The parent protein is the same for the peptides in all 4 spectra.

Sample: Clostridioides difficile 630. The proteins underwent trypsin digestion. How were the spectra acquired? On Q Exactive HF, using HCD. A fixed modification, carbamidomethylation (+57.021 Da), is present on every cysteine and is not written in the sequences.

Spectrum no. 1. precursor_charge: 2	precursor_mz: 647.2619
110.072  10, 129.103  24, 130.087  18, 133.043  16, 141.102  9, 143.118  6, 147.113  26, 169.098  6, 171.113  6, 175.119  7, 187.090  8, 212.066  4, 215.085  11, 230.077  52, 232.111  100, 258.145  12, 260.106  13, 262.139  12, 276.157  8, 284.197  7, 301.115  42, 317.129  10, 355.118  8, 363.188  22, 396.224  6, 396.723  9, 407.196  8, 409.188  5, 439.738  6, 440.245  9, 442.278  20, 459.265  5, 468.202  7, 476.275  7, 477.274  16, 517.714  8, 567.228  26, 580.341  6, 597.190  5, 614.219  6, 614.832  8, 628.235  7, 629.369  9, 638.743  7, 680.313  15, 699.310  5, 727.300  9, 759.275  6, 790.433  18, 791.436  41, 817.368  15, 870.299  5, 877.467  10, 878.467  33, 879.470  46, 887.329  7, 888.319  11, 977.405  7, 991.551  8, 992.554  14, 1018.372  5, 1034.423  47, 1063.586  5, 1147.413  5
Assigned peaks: 110.072: imm H | 129.103: y1-18 | 130.087: y1-17 | 133.043: a1 | 147.113: y1 | 232.111: a2 | 258.145: y2-18 | 260.106: b2 | 276.157: y2 | 317.129: b3 | 355.118: internal GCH | 407.196: y3 | 409.188: y6^2 | 468.202: internal GCHL | 517.714: y8^2 | 567.228: y4 | 614.219: b5 | 638.743: parent-17^2 | 680.313: y5 | 699.310: a6 | 727.300: b6 | 817.368: y6 | 887.329: b7 | 977.405: y7 | 1018.372: b8 | 1034.423: y8 | 1147.413: b9
Likeliest peptide: CVGCHLCMEK (confident, 99%)
Further peaks fit a co-eluting peptide: DNALSPNHPVAR (2+, m/z 645.83): 175.119: y1 | 230.077: b2 | 301.115: b3 | 442.278: y4 | 790.433: y7 | 877.467: y8

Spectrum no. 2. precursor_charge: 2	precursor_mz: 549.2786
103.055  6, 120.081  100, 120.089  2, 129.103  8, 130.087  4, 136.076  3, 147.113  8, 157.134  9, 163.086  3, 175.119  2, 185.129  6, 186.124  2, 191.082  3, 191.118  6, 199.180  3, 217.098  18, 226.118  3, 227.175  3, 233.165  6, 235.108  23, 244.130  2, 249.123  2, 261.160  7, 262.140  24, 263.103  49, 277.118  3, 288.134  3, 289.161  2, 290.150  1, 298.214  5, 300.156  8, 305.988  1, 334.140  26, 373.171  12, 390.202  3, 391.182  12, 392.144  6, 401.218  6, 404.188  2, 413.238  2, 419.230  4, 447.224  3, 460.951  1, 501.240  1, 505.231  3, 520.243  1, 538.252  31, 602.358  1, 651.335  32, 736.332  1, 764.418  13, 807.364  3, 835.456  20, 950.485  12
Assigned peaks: 120.081: imm F | 129.103: y1-18 | 130.087: y1-17 | 147.113: y1 | 157.134: internal AI-28 | 185.129: internal AI | 199.180: internal II-28 | 227.175: internal II | 233.165: internal IF-28 | 235.108: a2 | 244.130: y2-18 | 249.123: internal FE-28 | 261.160: internal IF | 262.140: y2 | 263.103: b2 | 277.118: internal FE | 298.214: internal AII | 300.156: internal DAI | 334.140: b3 | 373.171: y3-18 | 390.202: internal IFE | 391.182: y3 | 392.144: internal FED | 413.238: internal DAII | 419.230: a4 | 447.224: b4 | 505.231: internal IFED | 520.243: y4-18 | 538.252: y4 | 651.335: y5 | 764.418: y6 | 835.456: y7 | 950.485: y8
Likeliest peptide: FDAIIFEDK (confident, 99%)

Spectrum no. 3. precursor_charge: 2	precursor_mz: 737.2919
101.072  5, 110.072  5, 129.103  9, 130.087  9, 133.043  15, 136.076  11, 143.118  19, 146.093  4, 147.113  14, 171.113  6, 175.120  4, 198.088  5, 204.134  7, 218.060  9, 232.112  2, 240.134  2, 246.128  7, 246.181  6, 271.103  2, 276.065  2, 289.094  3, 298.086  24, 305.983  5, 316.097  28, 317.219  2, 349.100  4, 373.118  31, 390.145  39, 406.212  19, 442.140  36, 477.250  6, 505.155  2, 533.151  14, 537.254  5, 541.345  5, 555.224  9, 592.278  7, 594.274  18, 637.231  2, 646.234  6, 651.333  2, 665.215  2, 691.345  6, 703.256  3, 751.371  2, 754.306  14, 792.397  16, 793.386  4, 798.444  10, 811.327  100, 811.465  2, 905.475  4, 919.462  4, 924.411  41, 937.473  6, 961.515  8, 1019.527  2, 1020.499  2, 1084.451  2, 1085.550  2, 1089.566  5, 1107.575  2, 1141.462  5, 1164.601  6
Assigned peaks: 129.103: y1-18 | 130.087: y1-17 | 133.043: a1 | 147.113: y1 | 218.060: internal GC | 246.181: y2 | 349.100: internal CGM | 390.145: b4 | 406.212: y3 | 537.254: y4 | 594.274: y5 | 754.306: y6 | 811.327: y7 | 924.411: y8 | 1084.451: y9 | 1141.462: y10
Likeliest peptide: CTAGCIGCGMCVK (confident, 99%)
Further peaks fit a co-eluting peptide: AVTLRQEYQTNLTVDCIGK (3+, m/z 737.05): 171.113: b2 | 204.134: y2 | 317.219: y3 | 477.250: y4 | 541.345: b5 | 592.278: y5 | 691.345: y6 | 792.397: y7 | 798.444: b7 | 905.475: y8 | 961.515: b8 | 1089.566: b9

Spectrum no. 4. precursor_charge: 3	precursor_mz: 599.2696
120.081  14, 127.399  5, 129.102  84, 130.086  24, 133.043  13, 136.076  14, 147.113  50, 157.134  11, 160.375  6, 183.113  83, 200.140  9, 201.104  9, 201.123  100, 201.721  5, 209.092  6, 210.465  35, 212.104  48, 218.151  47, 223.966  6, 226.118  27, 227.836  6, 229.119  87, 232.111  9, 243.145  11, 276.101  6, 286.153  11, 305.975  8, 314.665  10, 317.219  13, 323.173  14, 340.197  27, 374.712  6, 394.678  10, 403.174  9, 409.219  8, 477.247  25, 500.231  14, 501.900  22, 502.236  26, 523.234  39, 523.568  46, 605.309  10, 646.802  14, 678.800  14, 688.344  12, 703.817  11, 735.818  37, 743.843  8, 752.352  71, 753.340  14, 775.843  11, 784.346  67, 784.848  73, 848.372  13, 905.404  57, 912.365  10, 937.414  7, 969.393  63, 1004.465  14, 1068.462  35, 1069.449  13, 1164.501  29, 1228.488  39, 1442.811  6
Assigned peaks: 129.102: y1-18 | 130.086: y1-17 | 133.043: imm C(cam) | 147.113: y1 | 200.140: y2-18 | 201.123: a2 | 212.104: internal PN | 218.151: y2 | 229.119: b2 | 243.145: internal NK | 276.101: internal M[+15.9949]Q | 317.219: y3 | 340.197: internal PNK | 403.174: internal NKC | 477.247: y4 | 500.231: internal PNKC | 523.234: y13^3 | 523.568: y13^3+i | 605.309: y5 | 646.802: y11-64^2 | 678.800: y11^2 | 688.344: y6-64 | 703.817: y12-64^2 | 735.818: y12^2 | 752.352: y6 | 775.843: y13-17^2 | 784.346: y13^2 | 784.848: y13^2+i | 848.372: y7-64 | 905.404: y8-64 | 912.365: y7 | 969.393: y8 | 1004.465: y9-64 | 1068.462: y9 | 1164.501: y10-64 | 1228.488: y10
Likeliest peptide: IDPNKCVGCM[+15.9949]QCVAK (confident, 99%)

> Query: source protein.
Ion-translocating oxidoreductase complex subunit B (rnfB, Q18B01).

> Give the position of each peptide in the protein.
CTAGCIGCGMCVK (212-224), FDAIIFEDK (228-236), IDPNKCVGCMQCVAK (240-254), CVGCHLCMEK (307-316).

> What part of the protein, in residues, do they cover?
Covered: 47 of 325 residues = 14%.